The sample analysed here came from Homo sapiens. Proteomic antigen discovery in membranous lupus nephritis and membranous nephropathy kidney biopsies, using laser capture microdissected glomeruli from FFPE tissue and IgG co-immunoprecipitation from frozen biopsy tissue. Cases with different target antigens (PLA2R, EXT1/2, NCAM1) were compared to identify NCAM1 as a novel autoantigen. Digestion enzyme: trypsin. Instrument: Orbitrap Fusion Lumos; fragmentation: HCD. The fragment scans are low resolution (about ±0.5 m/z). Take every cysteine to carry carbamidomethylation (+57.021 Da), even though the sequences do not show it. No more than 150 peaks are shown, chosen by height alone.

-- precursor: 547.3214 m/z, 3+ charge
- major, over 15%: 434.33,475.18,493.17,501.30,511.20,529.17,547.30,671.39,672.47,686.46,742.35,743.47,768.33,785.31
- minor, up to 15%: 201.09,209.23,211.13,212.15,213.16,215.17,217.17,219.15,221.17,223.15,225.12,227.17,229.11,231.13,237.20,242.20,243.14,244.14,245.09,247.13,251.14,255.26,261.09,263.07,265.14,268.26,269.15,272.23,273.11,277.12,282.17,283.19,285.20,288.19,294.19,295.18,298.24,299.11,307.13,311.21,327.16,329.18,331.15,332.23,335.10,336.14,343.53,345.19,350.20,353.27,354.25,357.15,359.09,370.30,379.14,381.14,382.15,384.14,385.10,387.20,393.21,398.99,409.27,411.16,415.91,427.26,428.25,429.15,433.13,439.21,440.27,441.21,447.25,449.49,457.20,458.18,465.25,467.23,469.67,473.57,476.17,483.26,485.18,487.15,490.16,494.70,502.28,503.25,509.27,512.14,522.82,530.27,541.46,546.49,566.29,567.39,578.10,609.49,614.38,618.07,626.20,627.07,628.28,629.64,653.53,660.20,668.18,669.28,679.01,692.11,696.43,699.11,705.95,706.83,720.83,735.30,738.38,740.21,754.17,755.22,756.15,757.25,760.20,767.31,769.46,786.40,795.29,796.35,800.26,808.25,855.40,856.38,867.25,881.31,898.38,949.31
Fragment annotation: no assignments
Top candidate: none found
Neutral mass: 1638.942 Da